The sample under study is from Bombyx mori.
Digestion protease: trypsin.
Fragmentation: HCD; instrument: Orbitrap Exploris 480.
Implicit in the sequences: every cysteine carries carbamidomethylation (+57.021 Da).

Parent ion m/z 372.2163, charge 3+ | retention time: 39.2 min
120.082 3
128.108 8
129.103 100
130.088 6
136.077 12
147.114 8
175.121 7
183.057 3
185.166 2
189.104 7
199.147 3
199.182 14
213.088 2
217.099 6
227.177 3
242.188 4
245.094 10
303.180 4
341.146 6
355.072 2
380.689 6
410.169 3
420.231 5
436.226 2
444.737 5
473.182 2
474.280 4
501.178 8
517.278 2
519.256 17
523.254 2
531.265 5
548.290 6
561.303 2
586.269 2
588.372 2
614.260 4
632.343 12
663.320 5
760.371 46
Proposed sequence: IIKPDQCIK [0.99]
PTMs: only the fixed ones; Molecular formula: C49H87N13O14S; Calculated mass: 1113.6216 Da; Precursor mass error: +4.9 ppm; Bond coverage: 6 of 8; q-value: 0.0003; Taxon: Bombyx mori; Measured neutral mass: 1113.627 Da; Order not shown by the fragments: C7-I8
Fragment ions:
ion	m/z
y1-H2O	129.103
y6	760.371
a2	199.182
y1	147.114
internal PDQC	501.178
y6++	380.689
internal PDQ	341.146
y1-NH3	130.088
y4	548.290
y5	663.320
y4-NH3	531.265
y7++	444.737
y3	420.231
y2-H2O	242.188
internal PDQCI	614.260
b2	227.177
y7-NH3++	436.226